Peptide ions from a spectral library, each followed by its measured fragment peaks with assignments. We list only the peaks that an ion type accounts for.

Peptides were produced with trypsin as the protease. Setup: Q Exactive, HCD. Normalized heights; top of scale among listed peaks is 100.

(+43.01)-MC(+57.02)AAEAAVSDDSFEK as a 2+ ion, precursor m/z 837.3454
120.0811 16 imm F
129.1025 17 y1-H2O
130.0865 8 y1-NH3
133.0432 45 imm C(cam)
143.0817 5 int AA
147.0589 9 a1
147.1130 16 y1
175.0538 21 b1
201.0871 11 int AE
204.0804 15 int C(+57.02)A-CO
207.1131 6 int SF-CO
232.0753 24 int C(+57.02)A
235.1080 7 int SF
242.1500 5 int AAV
258.1451 18 y2-H2O
272.1243 18 int AAE
276.1555 17 y2
277.1186 6 int FE
303.1124 34 int C(+57.02)AA
318.0935 10 int SDD
335.0845 74 b2
343.1616 10 int AAEA
405.1254 7 int SDDS
406.1216 100 b3
423.2243 16 y3
432.1554 19 int C(+57.02)AAE
477.1591 59 b4
510.2568 30 y4
606.2015 27 b5
625.2836 21 y5
677.2387 18 b6
740.3103 14 y6
827.3423 50 y7
926.4106 26 y8
997.4485 27 y9
1068.4857 24 y10
1197.5302 14 y11
1268.5645 11 y12
1339.6018 7 y13
Confidence in the match: 0.90

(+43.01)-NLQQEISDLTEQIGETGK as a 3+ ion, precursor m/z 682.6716
147.1127 44 y1
158.0563 77 b1
186.1242 15 y2-H2O
187.1079 47 y2-NH3
204.1343 61 y2
271.1405 66 b2
305.1826 86 y3
382.1740 16 b3-NH3
491.2466 100 y5
527.2565 14 b4
604.3315 54 y6
656.2993 20 b5
715.3636 35 y7-NH3
732.3896 20 y7
861.4302 37 y8
962.4784 20 y9
Confidence in the match: 0.85

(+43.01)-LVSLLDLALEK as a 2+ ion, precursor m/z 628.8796
102.0554 4 imm E
129.1024 82 a1
130.0864 8 y1-NH3
147.1129 15 y1
157.0973 100 b1
157.1336 3 int LA-CO
173.1284 9 int SL-CO
185.1284 6 int LA
187.1080 3 int VS
201.1235 11 int SL
227.1758 3 int LL
228.1711 3 a2
229.1184 7 int LD
243.1345 2 int LE
256.1656 24 b2
258.1451 9 y2-H2O
276.1552 10 y2
282.1814 15 int VSL-H2O
300.1554 11 int DLA
300.1919 3 int VSL
314.2077 1 int SLL
325.1872 42 b3-H2O
342.2020 8 int LLD
343.1977 8 b3
389.2397 14 y3
413.2401 8 int LDLA
429.2362 5 int SLLD
438.2710 9 b4-H2O
456.2844 1 b4
460.2773 9 y4
542.3209 1 y10-NH3++
573.3604 10 y5
688.3878 12 y6
801.4711 12 y7
914.5540 4 y8
1001.5898 14 y9
1100.6534 3 y10
Confidence in the match: 0.90